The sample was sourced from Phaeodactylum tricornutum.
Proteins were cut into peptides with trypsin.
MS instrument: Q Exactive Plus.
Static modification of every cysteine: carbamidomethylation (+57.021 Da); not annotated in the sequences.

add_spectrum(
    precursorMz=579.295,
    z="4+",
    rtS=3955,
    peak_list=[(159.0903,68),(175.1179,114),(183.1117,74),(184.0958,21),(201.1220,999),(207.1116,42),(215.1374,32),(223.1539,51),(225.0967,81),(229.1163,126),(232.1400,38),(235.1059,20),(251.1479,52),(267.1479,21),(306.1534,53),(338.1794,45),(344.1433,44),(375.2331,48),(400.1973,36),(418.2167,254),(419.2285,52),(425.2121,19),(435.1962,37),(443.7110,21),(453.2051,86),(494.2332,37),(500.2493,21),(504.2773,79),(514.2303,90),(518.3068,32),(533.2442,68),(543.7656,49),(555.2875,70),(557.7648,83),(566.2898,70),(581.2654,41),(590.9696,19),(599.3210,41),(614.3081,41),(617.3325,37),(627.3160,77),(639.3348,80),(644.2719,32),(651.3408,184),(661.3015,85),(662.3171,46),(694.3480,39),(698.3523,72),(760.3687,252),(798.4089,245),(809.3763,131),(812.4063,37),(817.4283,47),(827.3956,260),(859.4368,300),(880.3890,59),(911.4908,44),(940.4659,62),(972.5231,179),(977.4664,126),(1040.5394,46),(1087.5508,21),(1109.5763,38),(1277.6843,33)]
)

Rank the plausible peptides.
{"DLDLSHIQDPAHLVVQDWGR": 0.99}

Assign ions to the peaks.
y1	175.1179
y2	232.1400
y3	418.2167
y4	533.2442
y5	661.3015
y6	760.3687
y7	859.4368
y8	972.5231
y9	1109.5763
y9++	555.2875
y11++	639.3348
y14++	817.4283
y15+++	590.9696
b2	229.1163
b3	344.1433
y5-NH3	644.2719
b17-NH3++	940.4659
a2	201.1220
HI-CO internal	223.1539
SH internal	225.0967
HI internal	251.1479
PAH internal	306.1534
LSH internal	338.1794
DLSH internal	453.2051
HIQD internal	494.2332
PAHLV internal	518.3068
immonium W	159.0903
Probably co-isolated: NRDQIAEIFFESIR (3+), giving y3 375.2331, y4 504.2773, b4 514.2303, b5 627.3160, y5 651.3408, b6 698.3523, y6 798.4089, b7 827.3956, y7 911.4908, y8 1040.5394, b9 1087.5508